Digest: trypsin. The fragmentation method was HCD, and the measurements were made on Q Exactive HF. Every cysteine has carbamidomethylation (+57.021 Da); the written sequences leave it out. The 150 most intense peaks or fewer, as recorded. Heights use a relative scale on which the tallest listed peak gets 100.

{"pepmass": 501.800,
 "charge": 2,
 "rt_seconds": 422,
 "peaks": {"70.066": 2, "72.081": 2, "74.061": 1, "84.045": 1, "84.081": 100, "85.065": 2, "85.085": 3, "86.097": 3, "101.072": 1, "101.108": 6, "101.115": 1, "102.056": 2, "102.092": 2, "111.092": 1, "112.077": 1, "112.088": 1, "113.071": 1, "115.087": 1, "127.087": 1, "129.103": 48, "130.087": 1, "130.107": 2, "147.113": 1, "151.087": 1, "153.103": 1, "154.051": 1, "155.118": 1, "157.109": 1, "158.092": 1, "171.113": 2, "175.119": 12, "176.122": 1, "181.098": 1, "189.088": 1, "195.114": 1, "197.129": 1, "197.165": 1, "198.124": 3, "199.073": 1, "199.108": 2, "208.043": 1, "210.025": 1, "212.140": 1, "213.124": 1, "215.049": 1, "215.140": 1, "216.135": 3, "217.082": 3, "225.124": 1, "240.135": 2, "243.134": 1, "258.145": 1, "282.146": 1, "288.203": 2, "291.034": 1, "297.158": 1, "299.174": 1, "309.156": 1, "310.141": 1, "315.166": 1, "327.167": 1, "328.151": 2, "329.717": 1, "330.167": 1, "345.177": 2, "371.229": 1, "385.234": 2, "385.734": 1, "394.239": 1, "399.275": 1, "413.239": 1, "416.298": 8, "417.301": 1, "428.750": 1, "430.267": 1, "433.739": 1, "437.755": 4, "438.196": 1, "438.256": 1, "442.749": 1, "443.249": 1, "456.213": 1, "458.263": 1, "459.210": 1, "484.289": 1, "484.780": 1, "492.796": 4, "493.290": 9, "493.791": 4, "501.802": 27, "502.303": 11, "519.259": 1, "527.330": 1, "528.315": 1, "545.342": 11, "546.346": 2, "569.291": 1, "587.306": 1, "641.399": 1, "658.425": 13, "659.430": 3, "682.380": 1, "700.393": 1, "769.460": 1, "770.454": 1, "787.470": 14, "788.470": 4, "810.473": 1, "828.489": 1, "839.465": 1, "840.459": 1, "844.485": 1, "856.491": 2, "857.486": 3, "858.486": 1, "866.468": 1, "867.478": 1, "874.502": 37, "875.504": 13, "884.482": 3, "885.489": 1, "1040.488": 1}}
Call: KSEIEKLR (prob. 0.99)
Mods: none
Formula: C43H79N13O14
Theoretical neutral mass: 1001.5869 Da
Backbone bonds with an ion: 7 of 7
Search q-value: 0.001
Stretches of unproven order: none
Labelled peaks:
m/z 84.045: imm(E-H2O)
m/z 84.081: imm(K-NH3)
m/z 85.085: imm(K-NH3) isotope
m/z 86.097: imm(L/I)
m/z 101.108: a1
m/z 102.056: imm(E)
m/z 112.088: imm(R-NH3)
m/z 157.109: y1-H2O
m/z 158.092: y1-NH3
m/z 175.119: y1
m/z 176.122: y1 isotope
m/z 189.088: int SE-CO
m/z 198.124: b2-H2O
m/z 199.073: int SE-H2O
m/z 199.108: b2-NH3
m/z 215.140: int EI-CO
m/z 216.135: b2
m/z 217.082: int SE
m/z 225.124: int EI-H2O
m/z 240.135: int EK-H2O
m/z 243.134: int EI
m/z 258.145: int EK
m/z 288.203: y2
m/z 327.167: b3-H2O
m/z 328.151: b3-NH3
m/z 329.717: y5²⁺
m/z 330.167: int SEI
m/z 345.177: b3
m/z 371.229: int IEK
m/z 385.234: y6-H2O²⁺
m/z 385.734: y6-H2O²⁺ isotope
m/z 394.239: y6²⁺
m/z 399.275: y3-NH3
m/z 416.298: y3
m/z 417.301: y3 isotope
m/z 428.750: y7-H2O²⁺
m/z 430.267: a4
m/z 437.755: y7²⁺
m/z 438.256: y7²⁺ isotope
m/z 458.263: b4
m/z 459.210: int SEIE
m/z 492.796: p-H2O²⁺
m/z 493.290: p-NH3²⁺
m/z 493.791: p-NH3²⁺ isotope
m/z 501.802: p²⁺
m/z 502.303: p²⁺ isotope
m/z 527.330: y4-H2O
m/z 528.315: y4-NH3
m/z 545.342: y4
m/z 546.346: y4 isotope
m/z 569.291: b5-H2O
m/z 587.306: b5
m/z 641.399: y5-NH3
m/z 658.425: y5
m/z 659.430: y5 isotope
m/z 769.460: y6-H2O
m/z 787.470: y6
m/z 788.470: y6 isotope
m/z 810.473: b7-H2O
m/z 828.489: b7
m/z 856.491: y7-H2O
m/z 874.502: y7
m/z 875.504: y7 isotope